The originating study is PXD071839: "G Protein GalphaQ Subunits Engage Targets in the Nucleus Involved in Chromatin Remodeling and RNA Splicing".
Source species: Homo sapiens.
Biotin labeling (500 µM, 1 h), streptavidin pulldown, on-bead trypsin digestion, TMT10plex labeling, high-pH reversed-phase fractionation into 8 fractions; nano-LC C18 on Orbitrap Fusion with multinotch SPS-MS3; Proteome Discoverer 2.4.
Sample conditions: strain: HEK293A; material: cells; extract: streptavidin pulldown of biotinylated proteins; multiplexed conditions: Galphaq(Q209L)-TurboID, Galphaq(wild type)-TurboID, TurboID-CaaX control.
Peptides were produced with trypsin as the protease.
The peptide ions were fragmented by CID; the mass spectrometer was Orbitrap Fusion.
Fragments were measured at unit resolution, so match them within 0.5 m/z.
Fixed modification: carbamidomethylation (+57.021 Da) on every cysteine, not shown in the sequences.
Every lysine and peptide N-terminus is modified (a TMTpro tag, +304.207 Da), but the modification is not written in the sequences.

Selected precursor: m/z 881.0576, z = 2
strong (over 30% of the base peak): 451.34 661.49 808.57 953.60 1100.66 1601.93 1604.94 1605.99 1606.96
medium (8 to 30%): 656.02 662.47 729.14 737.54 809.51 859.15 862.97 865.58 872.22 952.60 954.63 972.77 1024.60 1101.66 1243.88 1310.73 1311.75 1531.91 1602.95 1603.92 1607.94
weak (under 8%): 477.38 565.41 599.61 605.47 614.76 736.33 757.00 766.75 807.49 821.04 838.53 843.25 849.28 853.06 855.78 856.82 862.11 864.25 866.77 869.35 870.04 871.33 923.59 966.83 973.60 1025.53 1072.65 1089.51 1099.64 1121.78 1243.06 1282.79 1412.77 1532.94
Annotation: 451.34 y1, 656.02 b6^2, 661.49 y3, 662.47 y3 iso1, 737.54 b1, 808.57 y4, 809.51 y4 iso1, 838.53 b2, 872.22 parent-H2O^2, 923.59 y5, 953.60 b3, 954.63 b3 iso1, 1024.60 y6, 1025.53 y6 iso1, 1072.65 a4, 1100.66 b4, 1101.66 b4 iso1, 1282.79 a6, 1310.73 b6, 1311.75 b6 iso1
Peptide: KTDFPIK - very high
Formula: C64[13C]21H140N12[15N]6O20
Theoretical neutral mass: 1760.1018 Da
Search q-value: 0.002
Protein match: Protein numb homolog (NUMB, P49757)
Protein positions: 308-314